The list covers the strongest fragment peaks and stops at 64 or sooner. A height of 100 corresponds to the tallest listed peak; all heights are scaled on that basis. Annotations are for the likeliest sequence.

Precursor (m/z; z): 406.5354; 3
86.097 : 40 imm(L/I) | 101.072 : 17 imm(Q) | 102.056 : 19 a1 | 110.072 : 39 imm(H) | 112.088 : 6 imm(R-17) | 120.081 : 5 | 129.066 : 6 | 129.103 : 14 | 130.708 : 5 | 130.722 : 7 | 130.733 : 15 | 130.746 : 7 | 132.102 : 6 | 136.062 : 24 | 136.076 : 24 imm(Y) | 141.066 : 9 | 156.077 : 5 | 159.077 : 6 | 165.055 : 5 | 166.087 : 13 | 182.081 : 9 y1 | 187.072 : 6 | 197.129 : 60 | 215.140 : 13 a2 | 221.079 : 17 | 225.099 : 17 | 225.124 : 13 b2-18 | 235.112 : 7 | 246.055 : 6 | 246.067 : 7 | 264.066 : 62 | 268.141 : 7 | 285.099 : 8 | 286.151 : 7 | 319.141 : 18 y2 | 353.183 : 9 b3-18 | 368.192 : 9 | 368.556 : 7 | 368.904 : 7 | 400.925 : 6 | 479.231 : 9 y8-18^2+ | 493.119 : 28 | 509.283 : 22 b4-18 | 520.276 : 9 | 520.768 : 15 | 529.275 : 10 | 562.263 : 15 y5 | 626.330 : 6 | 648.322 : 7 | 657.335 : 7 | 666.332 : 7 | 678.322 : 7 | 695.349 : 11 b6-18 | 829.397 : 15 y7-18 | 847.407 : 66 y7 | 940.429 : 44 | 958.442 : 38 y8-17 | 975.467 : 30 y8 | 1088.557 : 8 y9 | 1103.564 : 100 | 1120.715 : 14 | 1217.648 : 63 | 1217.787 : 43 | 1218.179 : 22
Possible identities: {"ELQREGVSHY": "99%"}
Modified residues: none | Elemental formula: C52H80N16O18 | Mass error: +0.6 ppm | Bond coverage: 6 of 9

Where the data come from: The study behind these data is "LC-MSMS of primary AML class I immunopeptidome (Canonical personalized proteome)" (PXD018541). Species of origin: Homo sapiens. Conditions of this sample: material: xenograft tumor from NSG mouse; clinical group: acute myeloid leukemia; extract: MHC class I peptides. Keep in mind that nobody digested this sample with a protease before measuring it. Measurements were performed with Q Exactive HF as the instrument.